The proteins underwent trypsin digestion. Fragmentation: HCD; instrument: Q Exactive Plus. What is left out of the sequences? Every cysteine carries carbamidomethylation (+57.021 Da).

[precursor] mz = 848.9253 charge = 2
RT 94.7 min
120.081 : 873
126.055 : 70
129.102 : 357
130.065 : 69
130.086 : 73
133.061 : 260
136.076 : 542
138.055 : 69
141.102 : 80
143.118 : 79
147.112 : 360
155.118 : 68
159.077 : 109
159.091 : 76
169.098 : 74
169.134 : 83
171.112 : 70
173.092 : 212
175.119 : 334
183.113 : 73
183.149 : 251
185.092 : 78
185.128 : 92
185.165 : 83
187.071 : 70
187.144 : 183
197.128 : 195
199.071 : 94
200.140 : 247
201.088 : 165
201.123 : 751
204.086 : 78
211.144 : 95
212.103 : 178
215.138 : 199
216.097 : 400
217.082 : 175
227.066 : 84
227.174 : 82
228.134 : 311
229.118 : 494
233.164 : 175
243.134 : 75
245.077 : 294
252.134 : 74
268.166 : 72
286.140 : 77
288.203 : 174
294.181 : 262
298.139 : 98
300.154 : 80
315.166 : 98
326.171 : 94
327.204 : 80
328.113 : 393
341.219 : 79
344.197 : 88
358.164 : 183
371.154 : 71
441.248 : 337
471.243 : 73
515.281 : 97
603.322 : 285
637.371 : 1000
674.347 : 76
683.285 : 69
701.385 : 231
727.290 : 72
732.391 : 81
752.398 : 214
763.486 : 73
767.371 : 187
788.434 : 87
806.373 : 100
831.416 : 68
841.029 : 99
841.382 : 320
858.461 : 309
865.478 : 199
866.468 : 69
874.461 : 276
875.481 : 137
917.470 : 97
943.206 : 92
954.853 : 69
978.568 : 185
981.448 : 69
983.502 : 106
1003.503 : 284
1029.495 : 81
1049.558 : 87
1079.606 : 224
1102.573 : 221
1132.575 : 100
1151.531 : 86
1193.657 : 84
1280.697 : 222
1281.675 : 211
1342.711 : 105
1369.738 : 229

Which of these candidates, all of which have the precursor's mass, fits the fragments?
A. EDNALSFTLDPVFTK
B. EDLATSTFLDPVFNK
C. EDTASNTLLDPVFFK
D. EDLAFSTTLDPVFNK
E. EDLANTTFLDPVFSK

C. The matched b and y ions number 2 for A, 3 for B, 11 for C, 3 for D and 3 for E.

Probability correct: 0.99
Peaks accounted for:
- y1, 147.11
- y2, 294.18
- y3, 441.25
- y5, 637.37
- y6, 752.40
- y7, 865.48
- y8, 978.57
- y9, 1079.61
- y10, 1193.66
- y11, 1280.70
- b2, 245.08
- y1-18, 129.10
- y1-17, 130.09
- b2-18, 227.07
- b3-18, 328.11
- a2, 217.08
- int(LDP), 326.17
- int(PVF), 344.20
- immonium F, 120.08